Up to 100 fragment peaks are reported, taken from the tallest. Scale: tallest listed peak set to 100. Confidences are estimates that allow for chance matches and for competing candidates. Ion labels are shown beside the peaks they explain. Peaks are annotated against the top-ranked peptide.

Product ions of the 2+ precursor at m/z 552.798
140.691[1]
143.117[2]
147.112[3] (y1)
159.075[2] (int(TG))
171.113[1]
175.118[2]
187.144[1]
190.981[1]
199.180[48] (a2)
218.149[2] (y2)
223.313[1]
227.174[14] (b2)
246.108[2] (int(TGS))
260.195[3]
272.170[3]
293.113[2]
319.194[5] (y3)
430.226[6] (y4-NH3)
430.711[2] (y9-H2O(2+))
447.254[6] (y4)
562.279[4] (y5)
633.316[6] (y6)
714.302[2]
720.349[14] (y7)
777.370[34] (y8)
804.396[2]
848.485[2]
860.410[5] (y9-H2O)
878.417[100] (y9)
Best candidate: LITGSADQTAK, probability 0.99
Mods: none
Intensity explained: 92%
Bonds covered: 9 of 10
Measured neutral mass: 1103.581 Da
Residues the ladder does not order: none

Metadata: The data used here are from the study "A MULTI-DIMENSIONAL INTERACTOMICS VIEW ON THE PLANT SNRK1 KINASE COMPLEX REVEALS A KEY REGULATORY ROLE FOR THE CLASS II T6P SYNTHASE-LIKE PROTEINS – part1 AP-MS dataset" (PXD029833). Organism of origin: Arabidopsis thaliana. The digesting enzyme was trypsin.